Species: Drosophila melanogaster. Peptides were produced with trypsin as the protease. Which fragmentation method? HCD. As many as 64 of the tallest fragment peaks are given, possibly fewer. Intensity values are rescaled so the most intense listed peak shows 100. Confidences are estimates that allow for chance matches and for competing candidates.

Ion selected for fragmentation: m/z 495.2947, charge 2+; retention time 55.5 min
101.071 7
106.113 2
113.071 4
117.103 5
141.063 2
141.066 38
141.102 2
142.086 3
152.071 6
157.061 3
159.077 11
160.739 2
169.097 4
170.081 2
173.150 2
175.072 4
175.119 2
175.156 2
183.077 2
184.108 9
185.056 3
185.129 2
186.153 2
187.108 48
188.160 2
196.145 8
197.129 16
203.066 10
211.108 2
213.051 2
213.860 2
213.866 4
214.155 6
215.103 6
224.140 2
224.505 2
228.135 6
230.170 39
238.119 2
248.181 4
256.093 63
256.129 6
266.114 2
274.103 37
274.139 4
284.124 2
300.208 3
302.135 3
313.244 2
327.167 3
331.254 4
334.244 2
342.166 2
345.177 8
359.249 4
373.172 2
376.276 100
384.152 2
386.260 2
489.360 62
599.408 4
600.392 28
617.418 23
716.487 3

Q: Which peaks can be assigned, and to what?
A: 376.28 (y1); 489.36 (y2); 617.42 (y3); 716.49 (y4); 159.08 (b2); 274.10 (b3); 373.17 (b4); 359.25 (y1-NH3); 599.41 (y3-H2O); 600.39 (y3-NH3); 141.07 (b2-H2O); 256.09 (b3-H2O); 345.18 (a4); 175.07 (int(SD-CO)); 185.06 (int(SD-H2O)); 187.11 (int(DV-CO)); 203.07 (int(SD)); 215.10 (int(DV)); 228.14 (int(VQ)); 284.12 (int(SDV-H2O)); 302.14 (int(SDV)); 101.07 (Imm-Q); 230.17 (cleaved tag)

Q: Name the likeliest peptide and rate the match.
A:
1. ASDVQIK[TMT6plex] (very high)

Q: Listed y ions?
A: y1, y2, y3 and y4.

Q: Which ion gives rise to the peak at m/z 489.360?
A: m/z 489.360 is identified as y2, representing the last 2 residues (IK), charge 1+.

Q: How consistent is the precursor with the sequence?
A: Against the calculated m/z of 495.2951, the error is -0.8 ppm.